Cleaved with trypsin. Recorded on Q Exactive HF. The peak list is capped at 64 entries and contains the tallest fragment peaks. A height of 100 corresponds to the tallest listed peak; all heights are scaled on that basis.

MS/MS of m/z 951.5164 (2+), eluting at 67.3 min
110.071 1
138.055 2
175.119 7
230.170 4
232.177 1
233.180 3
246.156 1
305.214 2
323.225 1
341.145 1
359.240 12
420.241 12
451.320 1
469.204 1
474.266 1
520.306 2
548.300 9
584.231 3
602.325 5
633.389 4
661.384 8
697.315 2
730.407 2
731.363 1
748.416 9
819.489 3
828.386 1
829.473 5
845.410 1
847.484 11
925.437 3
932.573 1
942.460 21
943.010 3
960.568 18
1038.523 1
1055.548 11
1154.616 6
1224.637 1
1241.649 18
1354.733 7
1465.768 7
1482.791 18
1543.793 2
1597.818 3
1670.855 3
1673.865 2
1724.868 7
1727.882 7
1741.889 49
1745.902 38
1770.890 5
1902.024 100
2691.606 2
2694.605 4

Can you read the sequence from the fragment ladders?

A neutral mass of 1901.018 Da follows from the precursor at m/z 951.5164 with charge 2+.

y-ion ladder, read starting at the C-terminus, from H2O plus a proton (19.018):
y1 175.119: +156.101 = R
y2 246.156: +71.037 = A
y3 359.240: +113.084 = L/I
y4 474.266: +115.026 = D
y5 602.325: +128.059 = Q
y6 731.363: +129.038 = E
y7 845.410: +114.047 = N
y8 942.460: +97.050 = P
y9 1055.548: +113.088 = L/I
y10 1154.616: +99.068 = V
y11 1241.649: +87.033 = S
y12 1354.733: +113.084 = L/I
y13 1482.791: +128.058 = Q
Step from the last y ion to MH+: 419.23 = D with the terminal +304.21

From the N-terminus, the b series, with one proton (1.007) as its origin:
b1 420.241: +419.234 = D with the terminal +304.21
b2 548.300: +128.059 = Q
b3 661.384: +113.084 = L/I
b4 748.416: +87.032 = S
b5 847.484: +99.068 = V
b6 960.568: +113.084 = L/I
b ion 1543.793: +583.225 = a gap, not read here
The whole peptide (MH+ - H2O) lies 340.22 above the last b ion, matching a gap, not read here

The match is (+304.21)-DQISVLPNEQDLAR (calculated mass 1901.018 Da). Note that the steps do not separate L from I.

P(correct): 99%
Assigned peaks:
175.119 → y1
246.156 → y2
305.214 → cleaved tag
341.145 → int. PNE
359.240 → y3
420.241 → b1
469.204 → int. PNEQ
474.266 → y4
520.306 → a2
548.300 → b2
584.231 → int. PNEQD
602.325 → y5
633.389 → a3
661.384 → b3
697.315 → int. PNEQDL
730.407 → b4-H2O
731.363 → y6
748.416 → b4
819.489 → a5
828.386 → y7-NH3
829.473 → b5-H2O
845.410 → y7
847.484 → b5
925.437 → y8-NH3
932.573 → a6
942.460 → y8
943.010 → prec-NH3++
960.568 → b6
1038.523 → y9-NH3
1055.548 → y9
1154.616 → y10
1241.649 → y11
1354.733 → y12
1465.768 → y13-NH3
1482.791 → y13
1543.793 → b11
1902.024 → prec